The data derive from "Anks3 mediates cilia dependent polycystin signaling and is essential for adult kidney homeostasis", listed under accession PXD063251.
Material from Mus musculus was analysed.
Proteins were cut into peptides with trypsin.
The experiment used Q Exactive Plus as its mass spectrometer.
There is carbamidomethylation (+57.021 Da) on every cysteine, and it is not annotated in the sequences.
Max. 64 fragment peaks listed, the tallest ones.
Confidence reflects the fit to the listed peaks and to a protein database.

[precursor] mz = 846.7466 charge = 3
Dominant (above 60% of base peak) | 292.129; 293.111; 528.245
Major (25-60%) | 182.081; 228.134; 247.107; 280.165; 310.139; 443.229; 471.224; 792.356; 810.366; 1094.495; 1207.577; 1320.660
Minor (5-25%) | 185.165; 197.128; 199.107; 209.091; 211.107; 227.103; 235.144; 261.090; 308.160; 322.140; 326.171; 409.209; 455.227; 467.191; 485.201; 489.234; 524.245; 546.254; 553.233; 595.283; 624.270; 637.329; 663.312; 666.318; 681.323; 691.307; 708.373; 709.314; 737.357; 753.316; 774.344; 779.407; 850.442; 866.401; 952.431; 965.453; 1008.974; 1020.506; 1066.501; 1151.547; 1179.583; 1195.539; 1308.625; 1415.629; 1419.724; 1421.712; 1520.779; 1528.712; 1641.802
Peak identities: 182.081 y1 +Y; 310.139 y2 +Q; 409.209 y3 +V; 227.103 b2 +EP; 326.171 b3 +V; 489.234 b4 +Y; 546.254 b5 +G; 709.314 b6 +Y; 810.366 b7 +T; 1020.506 b9 +PL; 1151.547 b10 +M; 952.431 b18^2+; 1008.974 b19^2+ +I; 292.129 y2-H2O; 293.111 y2-NH3; 209.091 b2-H2O; 308.160 b3-H2O; 471.224 b4-H2O; 528.245 b5-H2O; 691.307 b6-H2O; 792.356 b7-H2O; 199.107 a2; 681.323 a6; 322.140 int(GYT); 443.229 int(TPLM); 485.201 int(YGYT)
Proposed peptides:
- EPVYGYTPLMEAAASGHEIIVQY: secure
Theoretical neutral mass: 2537.2148 Da
Share of listed intensity explained: 53%
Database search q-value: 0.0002
Protein: Ankyrin repeat and SAM domain-containing protein 3 (Anks3, Q9CZK6)
Protein's organism: Mus musculus
Order taken from the database: E1-P2, P8-L9, E11-E18